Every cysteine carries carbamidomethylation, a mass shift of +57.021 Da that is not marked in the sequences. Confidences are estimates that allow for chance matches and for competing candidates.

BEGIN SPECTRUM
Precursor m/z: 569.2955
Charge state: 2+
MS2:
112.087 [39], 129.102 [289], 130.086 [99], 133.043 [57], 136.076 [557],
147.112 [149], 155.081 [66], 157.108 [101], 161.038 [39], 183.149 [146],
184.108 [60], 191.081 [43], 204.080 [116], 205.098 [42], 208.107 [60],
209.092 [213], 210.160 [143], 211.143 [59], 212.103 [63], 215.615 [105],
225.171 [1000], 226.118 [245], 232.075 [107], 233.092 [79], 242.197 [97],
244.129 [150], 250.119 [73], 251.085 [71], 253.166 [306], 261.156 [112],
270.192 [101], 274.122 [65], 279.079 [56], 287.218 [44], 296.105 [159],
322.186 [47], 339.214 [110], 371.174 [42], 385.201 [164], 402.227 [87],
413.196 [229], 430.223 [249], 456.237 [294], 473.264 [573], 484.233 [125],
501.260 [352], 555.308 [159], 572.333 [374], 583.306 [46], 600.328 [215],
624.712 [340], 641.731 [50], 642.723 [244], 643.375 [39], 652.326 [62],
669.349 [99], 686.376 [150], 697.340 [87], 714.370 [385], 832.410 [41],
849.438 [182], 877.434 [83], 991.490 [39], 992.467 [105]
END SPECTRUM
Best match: RLCAVNYNK
Probability correct: 99%
Modified residues: only the fixed ones; Molecular formula: C48H80N16O14S; Calculated mass: 1136.5761 Da; Precursor mass error: +0.3 ppm; Backbone bonds with an ion: 7 of 8; Source protein: Phenylalanyl-tRNA synthetase beta chain (MGAL_10B012203, A0A8B6DZJ3); Protein's organism: Mytilus galloprovincialis; Order not fixed by the main ion series: R1-L2
Assignments: {"147.112": "y1", "261.156": "y2", "270.192": "b2", "430.223": "b3", "501.260": "b4", "600.328": "b5", "714.370": "b6", "877.434": "b7", "129.102": "y1-H2O", "130.086": "y1-NH3", "244.129": "y2-NH3", "253.166": "b2-NH3", "413.196": "b3-NH3", "484.233": "b4-NH3", "583.306": "b5-NH3", "697.340": "b6-NH3", "242.197": "a2", "402.227": "a3", "473.264": "a4", "572.333": "a5", "686.376": "a6", "849.438": "a7", "112.087": "imm. R-NH3", "133.043": "imm. C(cam)", "136.076": "imm. Y"}

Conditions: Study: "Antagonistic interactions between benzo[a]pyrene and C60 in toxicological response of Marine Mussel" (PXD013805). Source species: Mytilus galloprovincialis. Digestion was done with trypsin. Spectra were acquired on LTQ Orbitrap Velos.